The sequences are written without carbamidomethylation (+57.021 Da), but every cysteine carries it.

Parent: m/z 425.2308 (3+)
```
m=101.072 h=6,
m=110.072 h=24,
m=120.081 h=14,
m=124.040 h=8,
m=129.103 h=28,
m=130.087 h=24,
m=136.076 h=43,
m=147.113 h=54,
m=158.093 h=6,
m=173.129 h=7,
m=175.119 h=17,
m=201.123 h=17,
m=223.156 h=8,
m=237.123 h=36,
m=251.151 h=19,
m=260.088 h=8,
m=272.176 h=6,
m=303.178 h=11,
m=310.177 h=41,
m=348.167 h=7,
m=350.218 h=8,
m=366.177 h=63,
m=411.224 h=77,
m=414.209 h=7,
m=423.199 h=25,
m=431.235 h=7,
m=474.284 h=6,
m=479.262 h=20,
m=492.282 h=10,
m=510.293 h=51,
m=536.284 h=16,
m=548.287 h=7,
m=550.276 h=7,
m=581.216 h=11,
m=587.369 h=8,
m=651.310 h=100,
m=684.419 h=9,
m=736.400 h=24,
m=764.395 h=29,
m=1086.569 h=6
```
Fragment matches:
147.113  y1 +K
310.177  y2 +Y
411.224  y3 +T
510.293  y4 +V
366.177  b3 +DLH
479.262  b4 +I
536.284  b5 +G
651.310  b6 +D
764.395  b7 +I
129.103  y1-18
130.087  y1-17
492.282  y4-18
348.167  b3-18
201.123  a2
736.400  a7
223.156  int LH-28
251.151  int LH
423.199  int HIGD
110.072  imm. H
136.076  imm. Y
Suggested sequence: DLHIGDIVTYK 99%
Modified residues: none
Calculated monoisotopic mass: 1272.6714 Da
Mass error: -0.7 ppm
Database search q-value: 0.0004
Protein's organism: Trypanosoma brucei
Measured neutral mass: 1272.671 Da

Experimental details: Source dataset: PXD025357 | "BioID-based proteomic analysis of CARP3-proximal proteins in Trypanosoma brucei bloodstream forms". Species: Trypanosoma brucei. Recorded for this sample: material: cells; time: bloodstream form. The digestion used trypsin. MS instrument: Q Exactive. Fragment m/z values are singly charged equivalents where a charge could be assigned, and as recorded otherwise.